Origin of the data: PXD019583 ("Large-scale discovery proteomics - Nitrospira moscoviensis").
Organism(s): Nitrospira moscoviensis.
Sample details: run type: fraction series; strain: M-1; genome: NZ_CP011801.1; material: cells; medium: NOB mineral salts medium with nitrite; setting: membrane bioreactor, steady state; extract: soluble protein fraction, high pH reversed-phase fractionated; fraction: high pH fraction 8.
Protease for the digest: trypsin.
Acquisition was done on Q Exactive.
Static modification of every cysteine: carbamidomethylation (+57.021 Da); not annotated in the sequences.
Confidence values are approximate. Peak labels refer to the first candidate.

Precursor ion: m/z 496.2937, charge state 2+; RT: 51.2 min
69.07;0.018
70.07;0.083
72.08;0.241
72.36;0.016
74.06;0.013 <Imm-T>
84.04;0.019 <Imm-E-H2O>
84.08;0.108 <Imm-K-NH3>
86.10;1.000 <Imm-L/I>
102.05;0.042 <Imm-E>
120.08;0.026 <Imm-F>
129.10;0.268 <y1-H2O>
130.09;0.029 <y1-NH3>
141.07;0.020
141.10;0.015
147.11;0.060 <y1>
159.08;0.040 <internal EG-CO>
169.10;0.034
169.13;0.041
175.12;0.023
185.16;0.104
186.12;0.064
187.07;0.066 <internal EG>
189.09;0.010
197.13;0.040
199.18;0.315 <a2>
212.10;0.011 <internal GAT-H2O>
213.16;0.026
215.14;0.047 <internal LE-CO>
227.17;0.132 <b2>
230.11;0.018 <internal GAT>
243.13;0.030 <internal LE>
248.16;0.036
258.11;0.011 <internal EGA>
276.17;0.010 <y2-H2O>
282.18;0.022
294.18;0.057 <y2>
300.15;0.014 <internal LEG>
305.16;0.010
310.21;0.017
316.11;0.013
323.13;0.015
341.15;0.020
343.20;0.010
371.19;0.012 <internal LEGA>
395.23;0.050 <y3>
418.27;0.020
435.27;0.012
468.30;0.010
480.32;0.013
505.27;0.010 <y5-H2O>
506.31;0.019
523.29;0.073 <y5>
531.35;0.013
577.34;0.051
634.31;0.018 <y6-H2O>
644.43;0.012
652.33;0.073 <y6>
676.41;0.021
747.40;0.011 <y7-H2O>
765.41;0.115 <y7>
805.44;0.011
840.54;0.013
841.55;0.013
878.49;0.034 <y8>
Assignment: ILLEGATFK
Match probability: 0.99
Not ruled out: n/a
Mods: none
Precursor mass error: -2.2 ppm
Bond coverage: 7 of 8
From protein: Glycine--tRNA ligase beta subunit (glyS, A0A0K2GG37)
Organism: Nitrospira moscoviensis
Neutral mass: 990.573 Da